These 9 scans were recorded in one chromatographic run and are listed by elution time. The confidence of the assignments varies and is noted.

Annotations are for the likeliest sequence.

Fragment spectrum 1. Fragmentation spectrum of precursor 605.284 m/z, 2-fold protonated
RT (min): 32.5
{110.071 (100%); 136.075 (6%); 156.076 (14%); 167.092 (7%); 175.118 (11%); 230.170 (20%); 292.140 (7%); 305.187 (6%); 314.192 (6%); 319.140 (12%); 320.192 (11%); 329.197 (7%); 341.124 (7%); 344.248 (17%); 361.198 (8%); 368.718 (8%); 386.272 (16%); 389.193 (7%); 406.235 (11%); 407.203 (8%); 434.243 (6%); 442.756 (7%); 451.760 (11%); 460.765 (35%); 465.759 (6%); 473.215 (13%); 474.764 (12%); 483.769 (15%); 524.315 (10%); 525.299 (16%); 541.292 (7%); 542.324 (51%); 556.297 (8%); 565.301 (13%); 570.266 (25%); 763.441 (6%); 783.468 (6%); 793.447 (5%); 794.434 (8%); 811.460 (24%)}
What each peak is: y2 319.140, y4 473.215, y5 570.266, b1 386.272, b3-98 542.324, b4-98^2 320.192, b5-98^2 368.718, b6-98 793.447, b7-98^2 465.759, parent-98^2 556.297, internal PGH 292.140, internal PPGH 389.193, imm. H 110.071, imm. Y 136.075, tag ion 230.170
Peptide: [TMT6plex]-RSS[Phospho]PPGHY
ID confidence: high, 85%
Competing matches: [TMT6plex]-RS[Phospho]SPPGHY, very low, 15%
Formula: C47[13C]4H78N14[15N]O17P
Monoisotopic mass: 1208.5542 Da
Source protein: OCIA domain-containing protein 1 (OCIAD1, Q9NX40)
Precursor neutral mass: 1208.553 Da
Termini: one end was not made by the enzyme

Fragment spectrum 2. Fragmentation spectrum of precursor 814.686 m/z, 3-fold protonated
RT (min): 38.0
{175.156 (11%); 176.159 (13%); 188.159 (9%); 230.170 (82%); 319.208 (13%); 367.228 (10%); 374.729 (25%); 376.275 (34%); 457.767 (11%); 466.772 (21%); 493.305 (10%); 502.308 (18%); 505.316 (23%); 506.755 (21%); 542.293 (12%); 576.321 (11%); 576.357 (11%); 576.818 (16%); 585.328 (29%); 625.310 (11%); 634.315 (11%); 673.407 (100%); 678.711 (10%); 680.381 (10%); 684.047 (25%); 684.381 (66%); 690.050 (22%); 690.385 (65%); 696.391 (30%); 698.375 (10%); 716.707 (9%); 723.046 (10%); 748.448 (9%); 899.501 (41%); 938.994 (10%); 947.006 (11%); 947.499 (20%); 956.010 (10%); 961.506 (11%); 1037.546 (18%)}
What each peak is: y1 376.275, y2 505.316, y3 576.357, y4 673.407, y6 899.501, b1 367.228, b4-98 748.448, b4-98^2 374.729, b6-98^2 506.755, tag ion 230.170
Peptide: [TMT6plex]-HRRS[Phospho]PS[Phospho]VS[Phospho]S[Phospho]PEPAEK[TMT6plex]
ID confidence: very high, 98%
Formula: C85[13C]8H158N26[15N]2O40P4
Monoisotopic mass: 2441.0350 Da
Source protein: Serine/arginine repetitive matrix protein 2 (SRRM2, Q9UQ35)
Precursor neutral mass: 2441.036 Da

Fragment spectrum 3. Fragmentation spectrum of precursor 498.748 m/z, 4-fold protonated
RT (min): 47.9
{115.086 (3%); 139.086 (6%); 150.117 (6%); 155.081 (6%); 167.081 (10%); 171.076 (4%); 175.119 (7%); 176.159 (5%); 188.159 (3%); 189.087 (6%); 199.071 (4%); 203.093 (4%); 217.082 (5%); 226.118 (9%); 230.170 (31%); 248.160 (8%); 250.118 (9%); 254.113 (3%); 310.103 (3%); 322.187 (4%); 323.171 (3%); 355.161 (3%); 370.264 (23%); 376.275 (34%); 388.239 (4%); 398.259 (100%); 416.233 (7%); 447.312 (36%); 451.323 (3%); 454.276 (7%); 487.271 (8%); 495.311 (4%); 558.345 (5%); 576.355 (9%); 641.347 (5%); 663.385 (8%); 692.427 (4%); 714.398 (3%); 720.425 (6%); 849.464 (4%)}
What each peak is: y1 376.275, y2 447.312, y3 576.355, y4 663.385, b2 398.259, b3 495.311, b5 720.425, b6 849.464, y3-18 558.345, a2 370.264, a5 692.427, internal SE-28 189.087, internal SE-18 199.071, internal SE 217.082, internal PQ 226.118, internal PPQ 323.171, internal PQE 355.161, tag ion 230.170
Peptide: [TMT6plex]-PAPPQEES[Phospho]PSSEAK[TMT6plex]
ID confidence: high, 85%
Competing matches: [TMT6plex]-PAPPQEESPS[Phospho]SEAK[TMT6plex], very low, 10%
Formula: C77[13C]8H137N18[15N]2O32P
Monoisotopic mass: 1990.9654 Da
Source protein: MAP7 domain-containing protein 1 (MAP7D1, Q3KQU3)
Precursor neutral mass: 1990.963 Da

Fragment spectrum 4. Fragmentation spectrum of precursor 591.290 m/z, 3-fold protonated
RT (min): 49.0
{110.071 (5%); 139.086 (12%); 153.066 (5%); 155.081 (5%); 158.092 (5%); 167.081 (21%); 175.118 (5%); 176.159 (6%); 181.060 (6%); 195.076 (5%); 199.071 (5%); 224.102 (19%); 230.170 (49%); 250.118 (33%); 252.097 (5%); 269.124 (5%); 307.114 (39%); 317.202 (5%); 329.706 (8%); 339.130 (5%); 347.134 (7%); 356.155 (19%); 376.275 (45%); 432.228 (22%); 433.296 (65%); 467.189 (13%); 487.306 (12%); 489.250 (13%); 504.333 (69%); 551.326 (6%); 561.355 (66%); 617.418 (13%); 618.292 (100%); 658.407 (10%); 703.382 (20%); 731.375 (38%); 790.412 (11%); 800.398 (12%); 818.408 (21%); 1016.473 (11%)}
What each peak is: y1 376.275, y2 433.296, y3 504.333, y4 561.355, y5 658.407, y5^2 329.706, b1 317.202, b2 432.228, b3 489.250, b4 618.292, b5 731.375, y3-17 487.306, b6-98 800.398, b8-98 1016.473, a5 703.382, internal PG 155.081, tag ion 230.170
Peptide: [TMT6plex]-SN[Deamidated]GELS[Phospho]ESPGAGK[TMT6plex]
ID confidence: moderate, 70%
Competing matches: anything else, very low, 30%
Precursor neutral mass: 1770.848 Da

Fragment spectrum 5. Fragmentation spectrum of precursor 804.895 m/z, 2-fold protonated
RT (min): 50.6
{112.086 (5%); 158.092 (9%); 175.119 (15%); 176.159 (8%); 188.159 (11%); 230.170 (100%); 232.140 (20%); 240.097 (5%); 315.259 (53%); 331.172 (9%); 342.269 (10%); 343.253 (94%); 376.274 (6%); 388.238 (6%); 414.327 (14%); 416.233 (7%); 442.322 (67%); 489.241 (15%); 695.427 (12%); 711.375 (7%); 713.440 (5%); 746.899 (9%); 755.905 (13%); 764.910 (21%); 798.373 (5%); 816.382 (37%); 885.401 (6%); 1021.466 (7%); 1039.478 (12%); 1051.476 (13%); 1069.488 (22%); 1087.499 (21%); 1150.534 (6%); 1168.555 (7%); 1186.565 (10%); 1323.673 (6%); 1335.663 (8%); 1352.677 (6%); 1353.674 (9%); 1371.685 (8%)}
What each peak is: y1 175.119, y2 232.140, y4 489.241, y7 816.382, b1 343.253, b2 442.322, y1-17 158.092, y7-18 798.373, y8-98 885.401, y10-98 1069.488, y11-98 1168.555, b5-98 695.427, a1 315.259, a2 414.327, parent-98^2 755.905, imm. R-17 112.086, tag ion 230.170
Peptide: [TMT6plex]-IVPSS[Phospho]PTEQEGR
ID confidence: high, 95%
Formula: C62[13C]4H111N17[15N]O26P
Monoisotopic mass: 1607.7759 Da
Source protein: TP53-binding protein 1 (TP53BP1, Q12888)
Precursor neutral mass: 1607.775 Da
Termini: one end was not made by the enzyme

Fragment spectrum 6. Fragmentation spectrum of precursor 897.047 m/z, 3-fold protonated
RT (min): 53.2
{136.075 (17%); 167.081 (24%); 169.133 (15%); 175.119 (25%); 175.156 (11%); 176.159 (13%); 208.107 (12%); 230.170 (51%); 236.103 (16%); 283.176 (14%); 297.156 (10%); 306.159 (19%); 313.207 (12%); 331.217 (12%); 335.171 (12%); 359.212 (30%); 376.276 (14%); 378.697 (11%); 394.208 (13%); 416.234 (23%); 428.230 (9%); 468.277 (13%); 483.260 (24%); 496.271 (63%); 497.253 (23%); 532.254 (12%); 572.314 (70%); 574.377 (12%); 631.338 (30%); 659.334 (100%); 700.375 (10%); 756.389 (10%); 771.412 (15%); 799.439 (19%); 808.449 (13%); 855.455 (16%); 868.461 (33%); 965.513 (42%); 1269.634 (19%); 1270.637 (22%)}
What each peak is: y1 175.119, y6 572.314, y7 700.375, y8 771.412, y9 868.461, y10 965.513, y10^2 483.260, b1 359.212, b2 496.271, b3 659.334, b4 756.389, b4^2 378.697, b5 855.455, b5^2 428.230, a1 331.217, a2 468.277, a3 631.338, internal PAQ 297.156, internal PPAQ 394.208, internal HYPV 497.253, imm. Y 136.075, tag ion 230.170
Peptide: [TMT6plex]-EHYPVSS[Phospho]PSS[Phospho]PS[Phospho]PPAQPGGVSR
ID confidence: low, 40%
Competing matches: [TMT6plex]-EHYPVS[Phospho]S[Phospho]PSSPS[Phospho]PPAQPGGVSR, very low, 10%; [TMT6plex]-EHYPVSS[Phospho]PS[Phospho]SPS[Phospho]PPAQPGGVSR, very low, 10%; [TMT6plex]-EHYPVS[Phospho]SPSS[Phospho]PS[Phospho]PPAQPGGVSR, very low, 10%; anything else, very low, 30%
Precursor neutral mass: 2688.119 Da

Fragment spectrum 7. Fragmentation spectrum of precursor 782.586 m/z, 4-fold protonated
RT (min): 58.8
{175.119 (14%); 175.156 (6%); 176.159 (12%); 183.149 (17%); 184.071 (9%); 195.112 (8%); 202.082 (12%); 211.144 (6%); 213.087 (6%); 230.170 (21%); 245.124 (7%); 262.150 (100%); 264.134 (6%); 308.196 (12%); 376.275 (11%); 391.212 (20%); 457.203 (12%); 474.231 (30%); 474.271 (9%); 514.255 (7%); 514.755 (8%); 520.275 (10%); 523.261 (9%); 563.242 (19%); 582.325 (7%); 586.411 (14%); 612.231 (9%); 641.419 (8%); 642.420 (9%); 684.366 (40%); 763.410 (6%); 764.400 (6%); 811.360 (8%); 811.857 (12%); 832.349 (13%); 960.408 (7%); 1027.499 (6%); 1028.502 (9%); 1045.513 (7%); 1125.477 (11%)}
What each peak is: nothing assigned
Peptide: unknown
Precursor neutral mass: 3126.315 Da

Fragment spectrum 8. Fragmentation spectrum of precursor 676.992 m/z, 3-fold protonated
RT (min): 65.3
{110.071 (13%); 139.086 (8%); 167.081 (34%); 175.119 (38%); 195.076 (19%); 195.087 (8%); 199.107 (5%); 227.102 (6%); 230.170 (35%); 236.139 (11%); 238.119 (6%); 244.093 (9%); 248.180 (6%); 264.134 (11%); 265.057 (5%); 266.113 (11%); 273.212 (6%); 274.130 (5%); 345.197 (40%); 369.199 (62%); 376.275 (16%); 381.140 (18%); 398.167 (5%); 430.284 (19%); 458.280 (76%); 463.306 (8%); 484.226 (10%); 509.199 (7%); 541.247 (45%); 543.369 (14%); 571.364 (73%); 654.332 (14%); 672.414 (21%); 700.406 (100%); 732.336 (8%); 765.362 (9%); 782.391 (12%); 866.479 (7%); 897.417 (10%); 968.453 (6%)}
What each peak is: y1 175.119, y3 369.199, y4 484.226, y5 541.247, y6 654.332, y7 782.391, y8 897.417, y9 968.453, b1 345.197, b2 458.280, b3 571.364, b4 700.406, y7-17 765.362, b6-98 866.479, a2 430.284, a3 543.369, a4 672.414, internal GH 195.087, internal EP-28 199.107, internal EP 227.102, internal DQ 244.093, internal PS[Phospho] 265.057, imm. H 110.071, tag ion 230.170
Peptide: [TMT6plex]-DLLEPS[Phospho]PADQLGN[Deamidated]GHR
ID confidence: moderate, 65%
Competing matches: anything else, very low, 35%
Precursor neutral mass: 2027.954 Da

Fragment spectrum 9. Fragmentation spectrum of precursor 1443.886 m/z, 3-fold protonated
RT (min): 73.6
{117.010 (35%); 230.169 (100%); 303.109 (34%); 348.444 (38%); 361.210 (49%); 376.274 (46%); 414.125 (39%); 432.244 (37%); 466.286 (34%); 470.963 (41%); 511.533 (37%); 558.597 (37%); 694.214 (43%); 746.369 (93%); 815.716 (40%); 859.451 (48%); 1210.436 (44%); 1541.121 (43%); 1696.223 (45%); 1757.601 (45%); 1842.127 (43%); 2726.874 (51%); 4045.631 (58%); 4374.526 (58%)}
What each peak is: y1 376.274, b1 361.210, b2 432.244, b5 746.369, b6 859.451, tag ion 230.169
Peptide: [TMT6plex]-MAGQEIPEEGREVEEFS[Phospho]EDDDEDDS[Phospho]DDS[Phospho]EAEK[TMT6plex]
ID confidence: very low, 35%
Competing matches: anything else, moderate, 65%
Precursor neutral mass: 4328.636 Da

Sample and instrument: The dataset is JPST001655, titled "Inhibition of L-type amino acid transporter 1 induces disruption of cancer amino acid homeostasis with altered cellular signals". Material from Homo sapiens was analysed. Phosphoproteomics of three human biliary tract cancer cell lines treated briefly with the LAT1 inhibitor JPH203 versus untreated controls. Cells were treated for 15 or 30 minutes to find immediate phosphorylation signaling changes. Sample details: material: biliary tract cancer cells; strain: KKU-100; time: 30 min; extract: Fe(III)-IMAC phosphopeptide enrichment. The protease used was trypsin. Spectrometer: Q Exactive.